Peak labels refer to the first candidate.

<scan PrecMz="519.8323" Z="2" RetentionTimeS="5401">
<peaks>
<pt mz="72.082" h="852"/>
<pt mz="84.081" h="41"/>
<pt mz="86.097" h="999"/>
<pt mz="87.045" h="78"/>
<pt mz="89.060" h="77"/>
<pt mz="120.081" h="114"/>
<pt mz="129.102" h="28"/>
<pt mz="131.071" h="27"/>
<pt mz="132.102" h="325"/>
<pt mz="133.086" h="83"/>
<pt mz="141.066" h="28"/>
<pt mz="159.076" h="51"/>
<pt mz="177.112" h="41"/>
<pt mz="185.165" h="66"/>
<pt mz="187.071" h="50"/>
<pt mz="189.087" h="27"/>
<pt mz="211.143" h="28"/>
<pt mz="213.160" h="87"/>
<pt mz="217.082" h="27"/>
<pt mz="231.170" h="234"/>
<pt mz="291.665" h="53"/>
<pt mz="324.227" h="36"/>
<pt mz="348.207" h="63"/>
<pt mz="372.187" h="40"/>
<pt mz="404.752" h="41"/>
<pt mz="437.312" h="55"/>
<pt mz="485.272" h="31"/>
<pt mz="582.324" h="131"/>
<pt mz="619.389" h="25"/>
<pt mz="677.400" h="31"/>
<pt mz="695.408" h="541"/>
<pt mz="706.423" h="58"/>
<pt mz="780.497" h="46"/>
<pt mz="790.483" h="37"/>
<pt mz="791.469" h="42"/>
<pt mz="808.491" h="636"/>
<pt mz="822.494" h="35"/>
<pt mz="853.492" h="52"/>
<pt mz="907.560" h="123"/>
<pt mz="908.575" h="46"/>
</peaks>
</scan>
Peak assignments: 72.08 (imm V), 84.08 (imm K-NH3), 86.10 (imm L/I), 132.10 (y(1)), 211.14 (internal PI), 213.16 (y(2)-H2O), 231.17 (y(2)), 291.67 (b(5)^2+), 324.23 (internal PII), 348.21 (b(6)^2+), 372.19 (b(3)), 404.75 (b(7)^2+), 437.31 (internal PIIL), 582.32 (b(5)), 677.40 (b(6)-H2O), 695.41 (b(6)), 780.50 (a(7)), 790.48 (b(7)-H2O), 791.47 (b(7)-NH3), 808.49 (b(7)), 907.56 (b(8))
Best hit: KDQPIILVL
Est. probability: 0.95
Elemental formula: C49H87N11O13
Calculated monoisotopic mass: 1037.6485 Da
Precursor mass error: +1.5 ppm
Explained intensity: 82%
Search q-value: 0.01
Protein: Malate dehydrogenase, cytoplasmic (MDH1, P40925)
Protein's organism: Homo sapiens
Precursor neutral mass: 1037.650 Da
Order not shown by the fragments: K1-Q3, P4-I5

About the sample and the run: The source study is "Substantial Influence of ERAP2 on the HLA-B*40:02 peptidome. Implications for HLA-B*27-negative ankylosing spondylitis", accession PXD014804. The sample was obtained from Homo sapiens. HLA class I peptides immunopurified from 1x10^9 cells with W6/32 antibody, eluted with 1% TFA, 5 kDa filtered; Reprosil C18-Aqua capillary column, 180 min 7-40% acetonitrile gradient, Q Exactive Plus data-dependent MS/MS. Sample conditions: strain: HMy2.C1R transfected with HLA-B*40:02; material: B lymphoblastoid cells; extract: HLA class I-bound peptides (W6/32 immunoaffinity, acid elution). No protease was added before measurement. Fragmentation used: HCD.